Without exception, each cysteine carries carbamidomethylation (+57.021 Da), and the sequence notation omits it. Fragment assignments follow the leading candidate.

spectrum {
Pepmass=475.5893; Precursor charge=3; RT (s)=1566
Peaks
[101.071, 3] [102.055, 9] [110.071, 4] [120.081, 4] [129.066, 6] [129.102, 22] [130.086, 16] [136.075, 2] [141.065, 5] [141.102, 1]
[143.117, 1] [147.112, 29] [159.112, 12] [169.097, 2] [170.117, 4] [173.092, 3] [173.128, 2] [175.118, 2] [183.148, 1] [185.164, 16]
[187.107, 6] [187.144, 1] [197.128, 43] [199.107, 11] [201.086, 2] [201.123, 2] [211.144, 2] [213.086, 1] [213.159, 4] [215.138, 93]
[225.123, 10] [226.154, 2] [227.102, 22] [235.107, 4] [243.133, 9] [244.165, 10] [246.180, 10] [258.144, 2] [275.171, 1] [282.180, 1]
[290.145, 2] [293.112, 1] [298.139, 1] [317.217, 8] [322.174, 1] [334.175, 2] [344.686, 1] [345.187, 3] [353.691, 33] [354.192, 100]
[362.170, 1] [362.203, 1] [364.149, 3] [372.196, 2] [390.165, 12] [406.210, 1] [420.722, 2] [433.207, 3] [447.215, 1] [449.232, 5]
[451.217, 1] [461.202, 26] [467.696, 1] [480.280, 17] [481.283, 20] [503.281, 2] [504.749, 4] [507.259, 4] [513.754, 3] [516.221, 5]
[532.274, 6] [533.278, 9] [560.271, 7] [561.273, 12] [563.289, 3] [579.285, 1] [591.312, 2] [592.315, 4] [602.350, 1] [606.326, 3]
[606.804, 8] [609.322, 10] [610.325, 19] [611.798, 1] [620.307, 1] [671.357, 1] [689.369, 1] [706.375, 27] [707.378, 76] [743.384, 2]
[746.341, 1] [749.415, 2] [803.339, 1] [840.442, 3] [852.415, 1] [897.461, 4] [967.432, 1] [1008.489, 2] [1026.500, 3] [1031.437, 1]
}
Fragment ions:
| m/z | ion |
|---|---|
| 147.112 | y(1) |
| 246.180 | y(2) |
| 406.210 | y(3) |
| 507.259 | y(4) |
| 606.326 | y(5) |
| 743.384 | y(6) |
| 372.196 | y(6)²⁺ |
| 840.442 | y(7) |
| 420.722 | y(7)²⁺ |
| 897.461 | y(8) |
| 449.232 | y(8)²⁺ |
| 1026.500 | y(9) |
| 513.754 | y(9)²⁺ |
| 563.289 | y(10)²⁺ |
| 606.804 | y(11)²⁺ |
| 213.159 | b(2) |
| 129.102 | y(1)-H2O |
| 130.086 | y(1)-NH3 |
| 1008.489 | y(9)-H2O |
| 504.749 | y(9)-H2O²⁺ |
| 282.180 | b(3)-H2O |
| 185.164 | a(2) |
| 102.055 | imm. E |
| 110.071 | imm. H |
Best match: VLSVEGPHVTCVK - 0.90
Mods: only the fixed ones; Formula: C62H105N17O19S; Monoisotopic mass: 1423.7493 Da; Precursor error: -2.3 ppm; Intensity explained: 18%; Cleavages seen: 11 of 12; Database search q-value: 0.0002; Residues whose order the peaks leave open: V1-L2

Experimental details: Protease for the digest: trypsin. Instrument | Q Exactive HF-X.